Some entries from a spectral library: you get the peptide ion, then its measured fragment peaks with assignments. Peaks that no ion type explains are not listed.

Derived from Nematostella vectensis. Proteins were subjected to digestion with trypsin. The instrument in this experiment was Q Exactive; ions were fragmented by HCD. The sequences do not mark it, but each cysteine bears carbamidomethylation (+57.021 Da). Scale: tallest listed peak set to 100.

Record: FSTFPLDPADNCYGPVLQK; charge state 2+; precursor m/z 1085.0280
183.150 11 int(PL-CO)
211.145 8 int(PL)
217.098 8 b2-H2O
235.109 7 b2
257.161 5 y2-H2O
258.146 8 y2-NH3
275.172 10 y2
318.146 73 b3-H2O
326.172 66 int(PLD)
336.156 17 b3
388.257 20 y3
455.231 17 a4
465.215 17 b4-H2O
473.242 15 int(FPLD)
483.225 6 b4
584.380 12 y5
609.291 6 int(PLDPAD)
641.402 21 y6
681.333 13 y12 2+
804.466 9 y7
808.393 8 b7
843.915 29 y15 2+
917.450 10 y16 2+
964.499 5 y8
1078.539 15 y9
1193.563 9 y10
1344.641 5 y12-NH3
1361.659 100 y12
1476.687 22 y13
1589.767 7 y14
1686.823 47 y15
Assignment confidence: 0.99

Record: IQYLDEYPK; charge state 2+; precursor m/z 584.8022
84.082 16 Imm-K-NH3
86.097 100 Imm-L/I
129.103 16 y1-H2O
136.076 35 Imm-Y
147.113 6 y1
225.124 12 b2-NH3
226.155 5 y2-H2O
242.151 27 b2
244.166 27 y2
407.231 8 y3
518.257 6 y4-H2O
519.253 5 y4-NH3
521.225 5 int(YLDE)
536.269 5 y4
651.298 8 y5
744.351 9 b6-H2O
764.386 8 y6
927.448 33 y7
1038.493 5 y8-NH3
1055.497 5 y8
Assignment confidence: 0.99

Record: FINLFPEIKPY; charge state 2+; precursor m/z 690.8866
102.056 8 Imm-E
120.081 100 Imm-F
136.076 7 Imm-Y
200.140 13 int(IN-CO)
227.103 22 int(PE)
228.135 20 int(IN)
233.166 43 a2
242.187 18 int(IK)
261.161 19 b2
279.135 26 y2
340.188 34 int(PEI)
375.204 57 b3
407.230 14 y3
460.295 9 a4
468.283 27 int(PEIK)
487.256 10 int(LFPE)
488.292 9 b4
746.412 30 y6
893.480 11 y7
1120.603 7 y9
Assignment confidence: 0.99

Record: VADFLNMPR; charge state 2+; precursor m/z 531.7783
86.097 100 Imm-L/I
104.054 19 Imm-M
120.081 33 Imm-F
143.118 37 a2
171.113 25 b2
187.072 9 int(AD)
228.135 27 int(LN)
272.173 16 y2
286.139 17 b3
334.143 18 int(ADF)
415.202 58 b4-H2O
433.213 13 b4
517.258 26 y4
630.342 25 y5
777.410 18 y6
892.438 37 y7
963.472 19 y8
Assignment confidence: 0.99